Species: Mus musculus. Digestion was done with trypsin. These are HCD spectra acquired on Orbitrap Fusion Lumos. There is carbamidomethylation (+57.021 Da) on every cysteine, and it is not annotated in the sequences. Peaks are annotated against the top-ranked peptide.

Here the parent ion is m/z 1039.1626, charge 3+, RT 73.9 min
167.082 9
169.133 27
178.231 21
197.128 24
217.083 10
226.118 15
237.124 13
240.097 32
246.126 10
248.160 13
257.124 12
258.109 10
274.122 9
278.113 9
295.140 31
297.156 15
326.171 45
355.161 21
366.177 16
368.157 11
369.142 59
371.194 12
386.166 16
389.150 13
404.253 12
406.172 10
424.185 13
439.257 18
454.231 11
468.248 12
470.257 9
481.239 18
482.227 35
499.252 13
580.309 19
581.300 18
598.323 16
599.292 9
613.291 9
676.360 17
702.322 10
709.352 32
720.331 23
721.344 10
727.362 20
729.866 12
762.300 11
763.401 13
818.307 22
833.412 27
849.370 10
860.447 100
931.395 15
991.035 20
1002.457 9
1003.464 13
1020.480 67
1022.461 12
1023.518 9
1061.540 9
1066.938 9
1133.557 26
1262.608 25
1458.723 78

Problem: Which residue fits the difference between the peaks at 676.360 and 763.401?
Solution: The distance between the peaks is 87.041, which fits the residue mass of serine (S), 87.032.

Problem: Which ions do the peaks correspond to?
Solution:
m/z 248.16: y2 +TK
m/z 404.25: y4 +GV
m/z 676.36: y7 +GSQ
m/z 763.40: y8 +S
m/z 860.45: y9 +P
m/z 1020.48: y10 +C
m/z 1133.56: y11 +I
m/z 1262.61: y12 +E
m/z 1458.72: y14 +PV
m/z 729.87: y14 2+
m/z 257.12: b2 +QQ
m/z 386.17: b3 +E
m/z 499.25: b4 +L
m/z 598.32: b5 +V
m/z 727.36: b6 +E
m/z 1023.52: b9 +PAQ
m/z 1002.46: y10-H2O
m/z 1003.46: y10-NH3
m/z 721.34: y14-NH3 2+
m/z 240.10: b2-NH3
m/z 368.16: b3-H2O
m/z 369.14: b3-NH3
m/z 481.24: b4-H2O
m/z 482.23: b4-NH3
m/z 580.31: b5-H2O
m/z 581.30: b5-NH3
m/z 709.35: b6-H2O
m/z 169.13: internal-PV-CO
m/z 197.13: internal-PV
m/z 226.12: internal-PQ
m/z 246.13: internal-IC-CO
m/z 258.11: internal-QE
m/z 274.12: internal-IC
m/z 297.16: internal-PAQ
m/z 326.17: internal-VEP
m/z 355.16: internal-PQE
m/z 371.19: internal-QEL
m/z 439.26: internal-LVEP
m/z 468.25: internal-PQEL
m/z 470.26: internal-QELV

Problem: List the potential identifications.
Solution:
- QQELVEPAQS[+79.9663]PQELPVEICPSGSQGVTK	99%

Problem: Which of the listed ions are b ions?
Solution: b2, b3, b4, b5, b6 and b9.

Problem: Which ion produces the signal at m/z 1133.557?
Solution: The ion observed at m/z 1133.557 is y11. It represents the last 11 residues (ICPSGSQGVTK), charge 1+.

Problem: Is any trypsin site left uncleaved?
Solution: None present.